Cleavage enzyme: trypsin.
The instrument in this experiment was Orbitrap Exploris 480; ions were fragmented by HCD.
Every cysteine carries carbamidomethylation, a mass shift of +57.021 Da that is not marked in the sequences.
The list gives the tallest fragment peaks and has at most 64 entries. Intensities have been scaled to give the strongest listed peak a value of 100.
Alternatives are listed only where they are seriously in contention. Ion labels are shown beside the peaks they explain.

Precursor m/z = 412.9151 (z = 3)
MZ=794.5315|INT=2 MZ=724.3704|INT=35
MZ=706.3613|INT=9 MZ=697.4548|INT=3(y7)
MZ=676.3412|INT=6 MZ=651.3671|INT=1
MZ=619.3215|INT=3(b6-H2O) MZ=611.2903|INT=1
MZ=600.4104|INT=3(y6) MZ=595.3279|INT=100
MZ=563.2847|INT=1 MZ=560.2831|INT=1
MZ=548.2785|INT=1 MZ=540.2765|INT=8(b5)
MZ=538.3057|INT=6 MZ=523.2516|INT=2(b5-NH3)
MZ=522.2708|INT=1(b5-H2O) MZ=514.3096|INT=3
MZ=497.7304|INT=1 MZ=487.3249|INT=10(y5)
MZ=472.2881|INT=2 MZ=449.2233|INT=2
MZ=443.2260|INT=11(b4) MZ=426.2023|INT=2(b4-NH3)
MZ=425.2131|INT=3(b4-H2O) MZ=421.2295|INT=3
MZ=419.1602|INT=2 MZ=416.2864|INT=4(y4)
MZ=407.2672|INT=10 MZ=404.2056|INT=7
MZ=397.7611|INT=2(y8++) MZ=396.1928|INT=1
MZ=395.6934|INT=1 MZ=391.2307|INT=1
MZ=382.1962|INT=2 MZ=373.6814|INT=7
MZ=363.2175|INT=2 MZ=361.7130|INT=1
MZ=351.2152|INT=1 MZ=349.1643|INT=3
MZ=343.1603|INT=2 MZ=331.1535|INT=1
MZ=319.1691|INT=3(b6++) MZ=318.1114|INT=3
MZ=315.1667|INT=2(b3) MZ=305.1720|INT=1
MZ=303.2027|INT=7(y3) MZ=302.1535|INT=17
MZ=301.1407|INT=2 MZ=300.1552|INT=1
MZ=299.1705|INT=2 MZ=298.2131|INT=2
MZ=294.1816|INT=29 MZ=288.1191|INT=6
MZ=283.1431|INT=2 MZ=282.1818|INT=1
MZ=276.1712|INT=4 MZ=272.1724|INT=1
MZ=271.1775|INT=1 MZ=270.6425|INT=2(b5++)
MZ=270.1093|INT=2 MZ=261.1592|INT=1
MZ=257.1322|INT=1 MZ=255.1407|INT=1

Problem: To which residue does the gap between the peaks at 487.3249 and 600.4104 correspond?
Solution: That is a gap of 113.0855, so it matches leucine or isoleucine (L/I) (residue mass 113.0841).

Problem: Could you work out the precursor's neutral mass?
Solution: With 1.00728 as the proton mass, (m/z − 1.00728) × 3 = 1235.723 Da.

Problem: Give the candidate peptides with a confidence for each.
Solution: DAKQPPLALVGK (confident, 99%)
Probably co-isolated: TEGMLFK (2+, m/z 413.21): 288.1191 b3; 294.1816 y2; 407.2672 y3; 419.1602 b4; 538.3057 y4; 595.3279 y5; 724.3704 y6